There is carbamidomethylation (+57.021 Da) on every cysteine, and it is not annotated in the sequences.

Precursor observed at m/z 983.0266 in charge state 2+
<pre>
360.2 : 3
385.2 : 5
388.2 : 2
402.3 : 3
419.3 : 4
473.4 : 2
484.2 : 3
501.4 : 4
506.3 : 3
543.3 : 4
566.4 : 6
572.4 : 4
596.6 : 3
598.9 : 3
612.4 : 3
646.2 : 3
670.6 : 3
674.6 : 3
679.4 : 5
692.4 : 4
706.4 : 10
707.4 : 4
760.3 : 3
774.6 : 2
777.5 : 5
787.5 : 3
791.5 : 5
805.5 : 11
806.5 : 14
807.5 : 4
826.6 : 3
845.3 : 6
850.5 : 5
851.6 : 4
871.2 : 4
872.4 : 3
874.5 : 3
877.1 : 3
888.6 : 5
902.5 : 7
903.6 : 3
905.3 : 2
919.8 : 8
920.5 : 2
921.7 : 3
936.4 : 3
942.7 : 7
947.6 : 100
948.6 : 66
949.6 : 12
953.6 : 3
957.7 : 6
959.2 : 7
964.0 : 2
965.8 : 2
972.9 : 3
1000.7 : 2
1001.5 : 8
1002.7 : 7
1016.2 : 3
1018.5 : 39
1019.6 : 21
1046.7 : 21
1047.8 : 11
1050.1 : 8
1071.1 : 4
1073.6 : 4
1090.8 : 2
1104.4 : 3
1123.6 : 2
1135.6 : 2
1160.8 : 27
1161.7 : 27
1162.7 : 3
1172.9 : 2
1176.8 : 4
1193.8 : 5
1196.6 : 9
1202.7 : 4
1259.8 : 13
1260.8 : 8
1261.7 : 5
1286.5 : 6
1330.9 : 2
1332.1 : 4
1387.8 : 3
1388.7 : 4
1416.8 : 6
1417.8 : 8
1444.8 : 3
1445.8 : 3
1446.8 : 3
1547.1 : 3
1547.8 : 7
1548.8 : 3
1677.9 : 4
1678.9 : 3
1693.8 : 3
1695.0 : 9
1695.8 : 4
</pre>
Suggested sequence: IYIMGGAVNVPGNLFFPR
Assignment confidence: 0.99
Next best: none
Molecular formula: C93H141N23O22S
Calculated mass: 1964.0342 Da
Matched intensity: 54%
Bond coverage: 10 of 17
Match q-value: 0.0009
Protein: Inosineuridine preferring nucleoside hydrolase family protein (ACA1_391430, L8GQ41)
Residues whose order the peaks leave open: I1-M4, G12-L14, F16-R18
Fragment assignments: 947.6 y(8) | 948.6 y(8) iso1 | 1018.5 b(10) | 1160.8 y(10) | 1019.6 b(10) iso1 | 1046.7 y(9) | 1259.8 y(11) | 805.5 b(8) | 1047.8 y(9) iso1 | 706.4 b(7) | 1001.5 b(10)-NH3 | 1260.8 y(11) iso1 | 902.5 b(9)-NH3 | 566.4 y(4) | 777.5 a(8) | 850.5 y(7) | 707.4 b(7) iso1 | 419.3 y(3) | 402.3 y(3)-NH3 | 787.5 b(8)-H2O | 1445.8 y(14) iso1 | 903.6 b(9)-NH3 iso1 | 1387.8 y(13) | 1444.8 y(14) | 1330.9 y(12) | 1000.7 b(10)-H2O

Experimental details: Species sampled: Acanthamoeba castellanii. Experimental condition: strain: ATCC 30010; material: extracellular vesicles from culture supernatant; medium: PYG medium (proteose peptone yeast extract glucose); extract: exosome-like vesicle protein, trypsin digest, desalted. The protease used was trypsin. Instrument used: LTQ Orbitrap. Fragmentation used: CID. Fragments were measured at unit resolution, so match them within 0.5 m/z.